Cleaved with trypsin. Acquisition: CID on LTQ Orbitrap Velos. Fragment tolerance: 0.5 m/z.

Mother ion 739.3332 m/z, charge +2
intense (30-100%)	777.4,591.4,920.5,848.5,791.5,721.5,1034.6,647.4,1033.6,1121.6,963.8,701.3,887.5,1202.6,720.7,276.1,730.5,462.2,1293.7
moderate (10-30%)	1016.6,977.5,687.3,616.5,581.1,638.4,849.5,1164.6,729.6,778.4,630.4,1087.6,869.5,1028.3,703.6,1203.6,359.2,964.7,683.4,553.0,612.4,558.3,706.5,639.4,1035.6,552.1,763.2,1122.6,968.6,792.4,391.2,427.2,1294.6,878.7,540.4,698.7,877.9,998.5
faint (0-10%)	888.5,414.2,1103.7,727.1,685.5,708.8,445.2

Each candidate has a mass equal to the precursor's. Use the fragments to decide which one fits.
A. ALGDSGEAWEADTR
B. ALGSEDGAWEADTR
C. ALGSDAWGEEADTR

Candidate A. Compare the matched b and y ions: 18 for A, 15 for B and 16 for C.

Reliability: firm
Annotated peaks:
276.1 y2
391.2 y3
445.2 y4-NH3
462.2 y4
591.4 y5
612.4 b7-H2O
630.4 b7
647.4 y12++
683.4 b8-H2O
701.3 b8
730.5 precursor-H2O++
777.4 y6
778.4 y6 isotope
848.5 y7
849.5 y7 isotope
869.5 b9-H2O
887.5 b9
888.5 b9 isotope
977.5 y8
998.5 b10-H2O
1016.6 b10
1034.6 y9
1035.6 y9 isotope
1087.6 b11
1121.6 y10
1122.6 y10 isotope
1202.6 b12
1203.6 b12 isotope
1293.7 y12
1294.6 y12 isotope